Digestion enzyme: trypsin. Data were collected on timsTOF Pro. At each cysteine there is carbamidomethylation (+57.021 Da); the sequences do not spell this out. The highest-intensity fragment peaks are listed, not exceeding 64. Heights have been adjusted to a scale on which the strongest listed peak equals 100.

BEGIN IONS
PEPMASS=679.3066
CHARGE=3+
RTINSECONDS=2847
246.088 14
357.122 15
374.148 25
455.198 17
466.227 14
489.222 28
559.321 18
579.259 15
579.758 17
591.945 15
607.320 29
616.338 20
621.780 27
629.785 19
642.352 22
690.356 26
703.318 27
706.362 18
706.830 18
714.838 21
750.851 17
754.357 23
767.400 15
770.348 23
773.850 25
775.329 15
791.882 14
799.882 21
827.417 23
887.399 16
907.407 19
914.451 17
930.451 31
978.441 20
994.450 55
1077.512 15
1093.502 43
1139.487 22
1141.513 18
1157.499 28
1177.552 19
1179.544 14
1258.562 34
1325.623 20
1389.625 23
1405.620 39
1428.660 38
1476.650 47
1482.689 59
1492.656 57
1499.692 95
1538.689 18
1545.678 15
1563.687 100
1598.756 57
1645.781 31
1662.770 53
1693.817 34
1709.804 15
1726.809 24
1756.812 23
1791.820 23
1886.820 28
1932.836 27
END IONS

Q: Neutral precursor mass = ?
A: 2034.898 Da; that is (m/z − 1.00728) times 3.

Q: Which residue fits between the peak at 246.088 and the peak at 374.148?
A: Observed difference: 128.060. Matching residue: glutamine (Q). Residue mass: 128.059.

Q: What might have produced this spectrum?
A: NMQVASFTYSHM(ox)M(ox)SLTR
Probability: 0.95

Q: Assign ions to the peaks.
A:
1563.687: y13
1499.692: y13-CH4SO
1492.656: y12
1598.756: y14-CH4SO
994.450: y8
1662.770: y14
1093.502: y9-CH4SO
1405.620: y11
1428.660: y12-CH4SO
1258.562: y10
930.451: y8-CH4SO
489.222: y8-NH3++
1157.499: y9
703.318: y11++
773.850: y13-NH3++
374.148: b3
1726.809: y15-CH4SO
770.348: y6
1139.487: y9-H2O
907.407: y7
629.785: y10++
559.321: y5-CH4SO
579.758: y9++ iso1
887.399: y15-NH3++
1545.678: y13-H2O
357.122: b3-NH3
579.259: y9++
246.088: b2